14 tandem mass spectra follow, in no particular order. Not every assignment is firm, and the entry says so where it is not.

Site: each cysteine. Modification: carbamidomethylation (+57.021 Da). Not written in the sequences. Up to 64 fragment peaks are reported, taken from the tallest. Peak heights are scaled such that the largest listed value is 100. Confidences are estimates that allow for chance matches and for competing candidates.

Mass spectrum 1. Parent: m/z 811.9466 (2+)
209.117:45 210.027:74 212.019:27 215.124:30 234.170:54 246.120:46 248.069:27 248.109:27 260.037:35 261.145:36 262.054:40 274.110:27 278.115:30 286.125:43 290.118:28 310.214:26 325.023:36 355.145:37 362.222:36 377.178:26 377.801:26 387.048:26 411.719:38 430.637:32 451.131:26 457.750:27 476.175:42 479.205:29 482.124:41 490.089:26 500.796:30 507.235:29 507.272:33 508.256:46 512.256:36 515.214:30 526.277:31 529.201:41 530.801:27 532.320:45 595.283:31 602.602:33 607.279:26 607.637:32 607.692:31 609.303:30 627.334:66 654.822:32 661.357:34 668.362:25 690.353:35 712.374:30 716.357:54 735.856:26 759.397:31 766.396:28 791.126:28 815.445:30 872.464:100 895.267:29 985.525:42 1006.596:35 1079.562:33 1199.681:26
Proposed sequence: LFYTILGVNGEQLR (prob. 90%)
Calculated mass: 1621.8828 Da | Explained intensity: 13% | Order taken from the database: L1-Y3, T4-I5, N9-R14
Identified fragments:
* 507.272 = b4-H2O
* 716.357 = y6
* 815.445 = y7
* 872.464 = y8
* 985.525 = y9
* 1199.681 = y11

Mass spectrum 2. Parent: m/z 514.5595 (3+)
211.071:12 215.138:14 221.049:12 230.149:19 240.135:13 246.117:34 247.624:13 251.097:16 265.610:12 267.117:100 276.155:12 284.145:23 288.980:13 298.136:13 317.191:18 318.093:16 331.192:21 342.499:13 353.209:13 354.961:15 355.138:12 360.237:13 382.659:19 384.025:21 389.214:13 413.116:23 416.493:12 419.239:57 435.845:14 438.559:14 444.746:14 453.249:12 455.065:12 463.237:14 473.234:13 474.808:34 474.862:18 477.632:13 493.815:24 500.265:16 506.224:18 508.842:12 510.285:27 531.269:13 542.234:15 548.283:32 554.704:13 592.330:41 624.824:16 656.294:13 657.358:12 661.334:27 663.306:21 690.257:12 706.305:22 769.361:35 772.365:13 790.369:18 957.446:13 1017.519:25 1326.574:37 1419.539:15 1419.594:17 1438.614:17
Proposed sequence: SQNRDYDDEPFR (prob. 90%)
Calculated mass: 1540.6542 Da | Explained intensity: 12% | Order taken from the database: S1-Q2, N3-D7, P10-R12
Identified fragments:
* 419.239 = y3
* 548.283 = y4
* 663.306 = y5
* 1326.574 = y10

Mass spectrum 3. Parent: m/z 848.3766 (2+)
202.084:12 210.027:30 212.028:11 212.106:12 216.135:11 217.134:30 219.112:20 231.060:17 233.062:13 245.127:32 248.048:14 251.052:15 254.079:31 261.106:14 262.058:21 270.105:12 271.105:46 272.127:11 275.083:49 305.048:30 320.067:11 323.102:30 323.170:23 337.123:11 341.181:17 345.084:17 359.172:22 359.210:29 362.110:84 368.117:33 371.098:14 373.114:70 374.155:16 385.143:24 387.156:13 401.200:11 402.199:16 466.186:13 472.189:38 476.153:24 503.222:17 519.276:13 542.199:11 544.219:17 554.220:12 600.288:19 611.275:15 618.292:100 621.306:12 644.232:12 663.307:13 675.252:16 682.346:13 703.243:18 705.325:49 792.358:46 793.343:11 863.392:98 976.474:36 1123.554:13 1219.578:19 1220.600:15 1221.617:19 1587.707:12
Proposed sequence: SNCNPFIASSPCDVK (prob. 99%)
Calculated mass: 1694.7392 Da | Explained intensity: 39% | Order taken from the database: S1-N2, P11-K15
Identified fragments:
* 202.084 = b2
* 345.084 = b3-NH3
* 359.172 = internal NPF
* 362.110 = b3
* 472.189 = internal PCDV
* 476.153 = b4
* 503.222 = y4-H2O
* 600.288 = y5-H2O
* 618.292 = y5
* 703.243 = b6-NH3
* 705.325 = y6
* 792.358 = y7
* 863.392 = y8
* 976.474 = y9
* 1123.554 = y10
* 1220.600 = y11

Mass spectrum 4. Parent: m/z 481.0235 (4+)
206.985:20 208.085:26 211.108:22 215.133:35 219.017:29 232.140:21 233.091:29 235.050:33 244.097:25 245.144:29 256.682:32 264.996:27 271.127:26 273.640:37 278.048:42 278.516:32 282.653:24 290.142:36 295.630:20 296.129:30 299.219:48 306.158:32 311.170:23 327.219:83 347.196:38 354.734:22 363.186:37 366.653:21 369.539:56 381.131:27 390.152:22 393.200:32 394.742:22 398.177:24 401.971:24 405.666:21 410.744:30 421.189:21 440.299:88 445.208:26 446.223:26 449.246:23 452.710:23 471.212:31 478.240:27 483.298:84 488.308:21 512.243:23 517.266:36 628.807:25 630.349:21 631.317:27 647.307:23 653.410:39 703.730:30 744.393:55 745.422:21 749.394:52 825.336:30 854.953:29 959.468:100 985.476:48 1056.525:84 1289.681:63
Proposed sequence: RGIIVNVIAPHAETAMTK (prob. 90%)
Calculated mass: 1920.0615 Da | Explained intensity: 18% | Order taken from the database: R1-I3, V5-N6, V7-I8, P10-K18
Identified fragments:
* 299.219 = a3
* 327.219 = b3
* 440.299 = b4
* 653.410 = b6
* 985.476 = y9
* 1056.525 = y10

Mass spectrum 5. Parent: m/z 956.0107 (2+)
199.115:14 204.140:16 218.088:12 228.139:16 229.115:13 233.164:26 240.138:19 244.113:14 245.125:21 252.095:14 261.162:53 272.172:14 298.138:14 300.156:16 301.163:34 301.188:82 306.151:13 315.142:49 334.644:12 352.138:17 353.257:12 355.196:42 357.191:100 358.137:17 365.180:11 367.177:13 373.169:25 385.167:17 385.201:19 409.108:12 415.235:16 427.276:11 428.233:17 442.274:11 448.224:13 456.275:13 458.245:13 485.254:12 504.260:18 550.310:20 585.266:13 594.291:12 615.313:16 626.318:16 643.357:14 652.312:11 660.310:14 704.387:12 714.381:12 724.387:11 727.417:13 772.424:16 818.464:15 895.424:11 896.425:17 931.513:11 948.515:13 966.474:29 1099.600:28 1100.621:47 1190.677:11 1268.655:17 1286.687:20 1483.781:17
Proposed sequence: IWGAPTWPANLVETISR (prob. 90%)
Calculated mass: 1910.0050 Da | Explained intensity: 26% | Order taken from the database: I1-G3, P5-T6, P8-A9, N10-L11, V12-R17
Identified fragments:
* 245.125 = y2-NH3
* 272.172 = a2
* 315.142 = internal WGA
* 357.191 = b3
* 428.233 = b4
* 550.310 = y10++
* 626.318 = b6
* 643.357 = y11++
* 704.387 = y6
* 931.513 = y8
* 1099.600 = y10
* 1268.655 = y11-NH3
* 1483.781 = y13

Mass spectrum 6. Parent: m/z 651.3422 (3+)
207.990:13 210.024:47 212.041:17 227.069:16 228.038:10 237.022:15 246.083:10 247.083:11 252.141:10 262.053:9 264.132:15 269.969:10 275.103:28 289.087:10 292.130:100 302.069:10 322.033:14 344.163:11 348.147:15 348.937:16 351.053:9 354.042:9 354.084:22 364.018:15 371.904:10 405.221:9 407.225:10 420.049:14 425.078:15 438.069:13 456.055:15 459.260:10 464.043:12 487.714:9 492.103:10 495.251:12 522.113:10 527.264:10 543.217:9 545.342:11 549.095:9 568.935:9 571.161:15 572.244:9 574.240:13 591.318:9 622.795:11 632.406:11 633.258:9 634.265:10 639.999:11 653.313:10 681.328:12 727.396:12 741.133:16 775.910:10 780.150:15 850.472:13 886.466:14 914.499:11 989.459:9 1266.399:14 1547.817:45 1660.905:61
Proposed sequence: YQLPTEQEIAAYIEKR (prob. 90%)
Calculated mass: 1951.0051 Da | Explained intensity: 31% | Order taken from the database: Y1-Q2, P4-E8, A10-Y12, I13-R16
Identified fragments:
* 264.132 = a2
* 275.103 = b2-NH3
* 292.130 = b2
* 405.221 = b3
* 545.342 = y4
* 850.472 = y7
* 886.466 = y15-NH3++
* 989.459 = b8
* 1547.817 = y13
* 1660.905 = y14

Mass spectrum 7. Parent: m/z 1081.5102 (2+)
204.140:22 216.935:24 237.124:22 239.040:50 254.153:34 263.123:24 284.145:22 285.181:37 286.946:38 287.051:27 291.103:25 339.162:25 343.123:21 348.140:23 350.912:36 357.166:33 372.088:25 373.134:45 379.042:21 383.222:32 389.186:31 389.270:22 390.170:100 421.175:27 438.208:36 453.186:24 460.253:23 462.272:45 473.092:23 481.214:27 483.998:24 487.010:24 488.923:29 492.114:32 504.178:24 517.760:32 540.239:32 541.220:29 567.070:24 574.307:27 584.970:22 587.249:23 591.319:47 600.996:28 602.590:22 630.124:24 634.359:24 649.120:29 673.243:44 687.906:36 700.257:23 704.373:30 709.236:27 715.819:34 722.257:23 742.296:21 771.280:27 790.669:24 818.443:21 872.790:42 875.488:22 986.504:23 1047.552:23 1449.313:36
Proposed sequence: no reliable match

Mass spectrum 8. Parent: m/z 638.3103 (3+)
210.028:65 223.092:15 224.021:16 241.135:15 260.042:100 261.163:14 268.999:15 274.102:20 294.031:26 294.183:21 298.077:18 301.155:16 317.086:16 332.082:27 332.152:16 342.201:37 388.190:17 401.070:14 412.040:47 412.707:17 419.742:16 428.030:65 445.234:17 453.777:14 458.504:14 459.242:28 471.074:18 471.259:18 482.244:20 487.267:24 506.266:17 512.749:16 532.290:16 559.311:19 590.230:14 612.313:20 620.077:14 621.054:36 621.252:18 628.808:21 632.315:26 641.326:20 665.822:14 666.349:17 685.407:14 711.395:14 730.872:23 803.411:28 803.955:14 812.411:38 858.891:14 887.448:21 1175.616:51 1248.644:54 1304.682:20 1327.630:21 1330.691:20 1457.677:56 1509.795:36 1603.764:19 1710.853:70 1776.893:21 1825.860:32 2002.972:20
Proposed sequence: SDSDSLSRDDISDLLFK (prob. 50%)
Identified fragments:
* 294.183 = y2
* 632.315 = precursor-H2O+++
* 711.395 = y12++
* 803.411 = y14-H2O++
* 812.411 = y14++
* 1710.853 = y15
* 1825.860 = y16

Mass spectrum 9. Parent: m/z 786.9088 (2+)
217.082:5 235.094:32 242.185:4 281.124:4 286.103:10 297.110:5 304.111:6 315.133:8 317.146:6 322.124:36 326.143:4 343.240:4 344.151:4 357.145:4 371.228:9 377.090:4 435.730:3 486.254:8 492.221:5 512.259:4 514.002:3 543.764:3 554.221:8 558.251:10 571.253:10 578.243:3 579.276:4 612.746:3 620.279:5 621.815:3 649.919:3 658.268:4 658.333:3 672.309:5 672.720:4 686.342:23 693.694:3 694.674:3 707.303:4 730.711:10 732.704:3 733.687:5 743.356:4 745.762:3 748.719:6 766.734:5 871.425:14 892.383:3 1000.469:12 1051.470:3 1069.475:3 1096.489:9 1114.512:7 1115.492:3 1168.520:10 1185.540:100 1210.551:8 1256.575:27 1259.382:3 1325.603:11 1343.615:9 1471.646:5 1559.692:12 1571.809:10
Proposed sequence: no reliable match

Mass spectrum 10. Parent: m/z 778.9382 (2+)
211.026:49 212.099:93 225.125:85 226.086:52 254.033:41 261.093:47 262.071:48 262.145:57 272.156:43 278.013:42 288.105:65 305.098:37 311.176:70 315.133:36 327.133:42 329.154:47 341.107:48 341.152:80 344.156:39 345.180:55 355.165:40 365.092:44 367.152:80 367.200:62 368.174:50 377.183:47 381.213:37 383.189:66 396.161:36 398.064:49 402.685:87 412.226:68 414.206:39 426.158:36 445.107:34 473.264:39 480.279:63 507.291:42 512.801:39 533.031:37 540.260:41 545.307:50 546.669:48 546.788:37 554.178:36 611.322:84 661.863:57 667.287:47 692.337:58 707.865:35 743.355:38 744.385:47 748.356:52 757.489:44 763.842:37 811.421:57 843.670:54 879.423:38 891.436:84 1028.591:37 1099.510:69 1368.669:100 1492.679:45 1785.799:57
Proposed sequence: none found

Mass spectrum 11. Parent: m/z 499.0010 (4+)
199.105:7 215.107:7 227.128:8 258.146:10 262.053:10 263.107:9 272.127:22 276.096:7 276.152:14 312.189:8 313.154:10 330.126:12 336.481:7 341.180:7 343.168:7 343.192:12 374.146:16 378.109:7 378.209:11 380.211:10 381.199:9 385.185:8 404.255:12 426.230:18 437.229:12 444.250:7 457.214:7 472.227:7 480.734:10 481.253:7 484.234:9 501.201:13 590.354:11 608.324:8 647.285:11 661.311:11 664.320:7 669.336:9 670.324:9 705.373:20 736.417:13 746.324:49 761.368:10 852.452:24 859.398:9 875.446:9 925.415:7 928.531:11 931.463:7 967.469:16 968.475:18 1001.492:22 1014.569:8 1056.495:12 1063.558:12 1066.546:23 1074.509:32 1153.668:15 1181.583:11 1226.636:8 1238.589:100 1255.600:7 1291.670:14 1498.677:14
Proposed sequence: EPKNDCLASDKNYLLGR (prob. 40%)
Identified fragments:
* 199.105 = a2
* 481.253 = y8-NH3++
* 705.373 = y12++
* 875.446 = y15-NH3++

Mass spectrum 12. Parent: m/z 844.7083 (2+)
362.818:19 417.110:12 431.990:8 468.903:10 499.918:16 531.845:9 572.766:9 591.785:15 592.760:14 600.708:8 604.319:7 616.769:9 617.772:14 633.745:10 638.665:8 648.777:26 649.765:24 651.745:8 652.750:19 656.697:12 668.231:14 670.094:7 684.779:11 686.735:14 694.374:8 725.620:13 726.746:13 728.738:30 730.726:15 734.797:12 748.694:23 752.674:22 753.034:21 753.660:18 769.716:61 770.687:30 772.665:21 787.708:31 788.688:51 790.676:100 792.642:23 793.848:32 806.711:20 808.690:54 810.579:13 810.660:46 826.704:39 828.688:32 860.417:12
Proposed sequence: no reliable match

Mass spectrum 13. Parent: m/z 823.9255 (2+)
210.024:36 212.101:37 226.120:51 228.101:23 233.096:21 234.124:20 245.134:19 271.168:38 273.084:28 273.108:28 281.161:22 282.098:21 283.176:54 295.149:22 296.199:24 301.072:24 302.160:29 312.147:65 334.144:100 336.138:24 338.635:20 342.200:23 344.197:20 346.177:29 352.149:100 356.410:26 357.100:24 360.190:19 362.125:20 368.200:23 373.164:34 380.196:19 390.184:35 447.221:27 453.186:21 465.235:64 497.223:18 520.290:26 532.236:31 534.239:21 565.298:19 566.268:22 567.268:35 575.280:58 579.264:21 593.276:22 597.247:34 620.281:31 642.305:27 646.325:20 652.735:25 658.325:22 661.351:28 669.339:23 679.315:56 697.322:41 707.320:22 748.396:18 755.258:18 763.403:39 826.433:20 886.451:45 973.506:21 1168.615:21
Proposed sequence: VEAFARGTMHSTALR (prob. 55%)
Identified fragments:
* 447.221 = b4
* 565.298 = y10++
* 973.506 = y9

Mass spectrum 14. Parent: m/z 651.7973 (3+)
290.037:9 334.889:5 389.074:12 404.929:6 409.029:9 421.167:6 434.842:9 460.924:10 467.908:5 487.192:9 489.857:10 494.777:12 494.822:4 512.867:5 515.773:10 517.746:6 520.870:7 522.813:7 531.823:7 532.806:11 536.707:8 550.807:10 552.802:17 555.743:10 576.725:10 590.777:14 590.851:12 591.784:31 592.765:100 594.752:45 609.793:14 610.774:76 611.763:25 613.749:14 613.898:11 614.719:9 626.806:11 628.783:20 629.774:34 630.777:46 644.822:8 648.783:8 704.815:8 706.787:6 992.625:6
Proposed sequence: no confident match

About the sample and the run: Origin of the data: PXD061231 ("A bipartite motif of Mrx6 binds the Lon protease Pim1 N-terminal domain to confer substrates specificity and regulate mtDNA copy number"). Sample from Saccharomyces cerevisiae. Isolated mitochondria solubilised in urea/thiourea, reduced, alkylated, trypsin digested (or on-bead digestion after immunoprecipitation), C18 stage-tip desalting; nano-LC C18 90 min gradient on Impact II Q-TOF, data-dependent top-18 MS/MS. The protease here was trypsin. Spectra from impact II. These are deconvoluted peaks, so an ion of higher charge, the precursor included, can appear at its 1+ m/z.